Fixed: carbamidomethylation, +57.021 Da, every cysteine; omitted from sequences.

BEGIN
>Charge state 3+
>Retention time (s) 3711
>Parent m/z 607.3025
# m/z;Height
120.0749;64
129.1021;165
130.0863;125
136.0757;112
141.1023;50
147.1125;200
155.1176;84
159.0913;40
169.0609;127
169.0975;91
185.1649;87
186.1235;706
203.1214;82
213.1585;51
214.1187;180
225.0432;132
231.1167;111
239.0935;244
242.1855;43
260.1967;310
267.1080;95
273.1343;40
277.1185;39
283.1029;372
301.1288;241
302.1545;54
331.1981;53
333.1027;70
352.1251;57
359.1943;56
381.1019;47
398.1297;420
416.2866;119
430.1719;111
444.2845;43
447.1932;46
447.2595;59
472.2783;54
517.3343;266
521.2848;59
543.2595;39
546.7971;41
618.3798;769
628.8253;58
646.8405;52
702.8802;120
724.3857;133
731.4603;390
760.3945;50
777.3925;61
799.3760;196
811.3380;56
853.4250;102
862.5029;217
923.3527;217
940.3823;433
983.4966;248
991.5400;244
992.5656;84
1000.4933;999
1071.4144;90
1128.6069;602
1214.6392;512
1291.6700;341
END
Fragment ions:
y1 +K	147.11
y2 +I	260.20
y4 +GV	416.29
y5 +T	517.33
y6 +T	618.38
y7 +I	731.46
y8 +M	862.50
y9 +E	991.54
y10 +H	1128.61
y11 +Y	1291.67
y12(2+) +L	702.88
y13(2+) +D	760.39
y1-H2O	129.10
y1-NH3	130.09
y2-H2O	242.19
b2-H2O	169.06
b3-H2O	283.10
b4-H2O	398.13
b7-H2O	811.34
b8-H2O	940.38
b9-H2O	1071.41
internal-VI-CO	185.16
internal-VI	213.16
internal-HE	267.11
internal-YH-CO	273.13
internal-YH	301.13
internal-TTGV	359.19
internal-YHE	430.17
internal-LYHE	543.26
imm(Y)	136.08
What it could be:
  EGNDLYHEMITTGVIK: 99%
Error: +1.9 ppm
Explained intensity: 55%
Protein: ATP synthase subunit beta (PF3D7_1235700, Q8I0V2)
Species: Plasmodium falciparum
Residues the ladder does not order: E1-N3, G13-V14

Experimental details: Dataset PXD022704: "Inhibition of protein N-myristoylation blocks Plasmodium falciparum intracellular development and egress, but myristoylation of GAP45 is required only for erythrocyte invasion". Sample source (organism): Plasmodium falciparum 3D7. Experimental condition: strain: 3D7; material: schizont-stage parasites (saponin-lysed infected erythrocytes); treatment: vehicle (DMSO); time: 11 hours labelling, 34 to 45 hours post-invasion; medium: RPMI 1640 with Albumax II; extract: YnMyr-labelled proteins, neutravidin enriched. Proteins were subjected to digestion with trypsin. The mass spectrometer used for acquisition was Q Exactive.